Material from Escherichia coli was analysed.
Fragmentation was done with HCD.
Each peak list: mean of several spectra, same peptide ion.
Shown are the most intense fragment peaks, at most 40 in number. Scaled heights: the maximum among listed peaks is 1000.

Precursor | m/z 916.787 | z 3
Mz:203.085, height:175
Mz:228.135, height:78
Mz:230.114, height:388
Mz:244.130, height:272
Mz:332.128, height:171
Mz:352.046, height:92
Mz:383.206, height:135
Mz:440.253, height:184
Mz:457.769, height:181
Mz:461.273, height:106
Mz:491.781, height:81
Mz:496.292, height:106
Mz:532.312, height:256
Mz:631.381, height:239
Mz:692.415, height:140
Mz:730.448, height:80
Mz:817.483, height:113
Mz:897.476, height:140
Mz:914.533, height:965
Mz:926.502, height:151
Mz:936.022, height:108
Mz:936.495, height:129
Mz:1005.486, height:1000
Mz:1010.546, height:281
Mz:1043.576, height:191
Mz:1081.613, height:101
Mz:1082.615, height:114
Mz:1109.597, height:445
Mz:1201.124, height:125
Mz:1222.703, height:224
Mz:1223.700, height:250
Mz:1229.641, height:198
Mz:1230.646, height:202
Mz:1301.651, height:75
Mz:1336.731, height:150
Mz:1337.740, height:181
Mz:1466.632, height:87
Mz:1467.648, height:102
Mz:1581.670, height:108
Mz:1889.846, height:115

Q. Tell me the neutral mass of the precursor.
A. Using (m/z − 1.00728) × 3, the mass is 2747.339 Da.

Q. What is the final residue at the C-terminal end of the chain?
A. Lysine, symbol K.

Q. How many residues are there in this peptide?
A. Peptide length = 25 residues.

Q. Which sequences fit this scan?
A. AMEAPLRQIVLNC[+79.9663]GEEPSVVANTVK 99%

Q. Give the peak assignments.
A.
b2: 203.09
int. LN: 228.14
b3: 332.13
y9²⁺: 457.77
y4: 461.27
y5: 532.31
y6: 631.38
y7: 730.45
y8: 817.48
y9: 914.53
b9: 1010.55
y10: 1043.58
b11: 1222.70
b11 iso1: 1223.70
y12: 1229.64
y12 iso1: 1230.65
b12: 1336.73
b12 iso1: 1337.74

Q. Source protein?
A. Chaperonin GroEL (groEL, P0A6F5), residues 446 to 470.

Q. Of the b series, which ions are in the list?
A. b2, b3, b9, b11 and b12.

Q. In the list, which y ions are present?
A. y4, y5, y6, y7, y8, y9, y10 and y12.